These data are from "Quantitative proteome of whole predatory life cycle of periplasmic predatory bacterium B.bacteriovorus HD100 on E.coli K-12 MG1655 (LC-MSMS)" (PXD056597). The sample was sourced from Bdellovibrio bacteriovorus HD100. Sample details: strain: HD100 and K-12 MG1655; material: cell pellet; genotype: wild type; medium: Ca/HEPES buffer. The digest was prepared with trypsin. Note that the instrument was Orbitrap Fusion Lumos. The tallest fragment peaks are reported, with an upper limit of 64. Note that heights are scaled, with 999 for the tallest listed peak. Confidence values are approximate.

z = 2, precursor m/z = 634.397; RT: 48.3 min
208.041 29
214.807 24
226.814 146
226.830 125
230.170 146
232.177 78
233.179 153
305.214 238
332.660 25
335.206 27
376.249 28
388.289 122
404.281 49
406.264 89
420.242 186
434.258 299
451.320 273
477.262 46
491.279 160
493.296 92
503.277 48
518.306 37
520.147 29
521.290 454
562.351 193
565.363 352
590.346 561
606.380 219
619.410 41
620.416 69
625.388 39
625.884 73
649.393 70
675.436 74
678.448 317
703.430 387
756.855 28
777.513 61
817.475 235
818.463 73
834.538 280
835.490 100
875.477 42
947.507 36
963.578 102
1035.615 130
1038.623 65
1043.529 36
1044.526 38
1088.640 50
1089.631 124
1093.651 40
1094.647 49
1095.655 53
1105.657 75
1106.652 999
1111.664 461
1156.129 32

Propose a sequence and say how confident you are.
1. (tmtpro)-EGVLGGK(tmtpro): confident, 98%

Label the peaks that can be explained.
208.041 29 unknown
214.807 24 unknown
226.814 146 unknown
226.830 125 unknown
230.170 146 unknown
232.177 78 unknown
233.179 153 unknown
305.214 238 tag ion
332.660 25 unknown
335.206 27 unknown
376.249 28 unknown
388.289 122 unknown
404.281 49 unknown
406.264 89 a1
420.242 186 unknown
434.258 299 b1
451.320 273 y1
477.262 46 unknown
491.279 160 b2
493.296 92 unknown
503.277 48 unknown
518.306 37 unknown
520.147 29 unknown
521.290 454 unknown
562.351 193 a3
565.363 352 y3
590.346 561 b3
606.380 219 unknown
619.410 41 unknown
620.416 69 unknown
625.388 39 precursor-H2O 2+
625.884 73 precursor-NH3 2+
649.393 70 unknown
675.436 74 a4
678.448 317 y4
703.430 387 b4
756.855 28 unknown
777.513 61 y5
817.475 235 b6
818.463 73 unknown
834.538 280 y6
835.490 100 unknown
875.477 42 unknown
947.507 36 unknown
963.578 102 unknown
1035.615 130 unknown
1038.623 65 unknown
1043.529 36 unknown
1044.526 38 unknown
1088.640 50 unknown
1089.631 124 unknown
1093.651 40 unknown
1094.647 49 unknown
1095.655 53 unknown
1105.657 75 unknown
1106.652 999 unknown
1111.664 461 unknown
1156.129 32 unknown

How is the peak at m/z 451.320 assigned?
m/z 451.320 represents y1, namely the last residue (K), charge 1+.

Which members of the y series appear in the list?
y1, y3, y4, y5 and y6.

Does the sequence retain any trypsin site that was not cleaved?
There are none.

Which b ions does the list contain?
b1, b2, b3, b4 and b6.